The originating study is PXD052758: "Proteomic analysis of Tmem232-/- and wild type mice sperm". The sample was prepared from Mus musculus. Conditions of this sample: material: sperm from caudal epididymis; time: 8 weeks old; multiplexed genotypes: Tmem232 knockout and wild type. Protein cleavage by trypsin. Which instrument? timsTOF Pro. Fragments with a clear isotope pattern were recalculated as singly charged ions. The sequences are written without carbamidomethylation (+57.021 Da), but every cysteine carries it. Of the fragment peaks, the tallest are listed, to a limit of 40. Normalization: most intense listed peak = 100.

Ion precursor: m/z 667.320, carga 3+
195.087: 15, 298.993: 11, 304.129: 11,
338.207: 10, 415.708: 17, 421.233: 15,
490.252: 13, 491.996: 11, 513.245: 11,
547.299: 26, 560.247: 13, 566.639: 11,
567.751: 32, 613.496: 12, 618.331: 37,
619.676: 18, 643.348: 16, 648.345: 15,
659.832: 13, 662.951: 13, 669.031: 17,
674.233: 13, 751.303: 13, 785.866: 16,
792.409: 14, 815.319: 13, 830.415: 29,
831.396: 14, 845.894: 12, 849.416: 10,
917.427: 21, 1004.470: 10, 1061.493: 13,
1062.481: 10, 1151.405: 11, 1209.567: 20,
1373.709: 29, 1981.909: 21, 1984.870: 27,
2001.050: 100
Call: GHVPGVASSFGSSYGNTTFK
Confidence: 0.90
Alternative assignments: n/a
Bond coverage: 8 of 19; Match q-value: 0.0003
Peak identities:
  830.415 y7+
  415.708 y7++
  917.427 y8+
  1004.470 y9+
  1061.493 y10+
  195.087 b2+
  547.299 b6+
  618.331 b7+
  792.409 b9+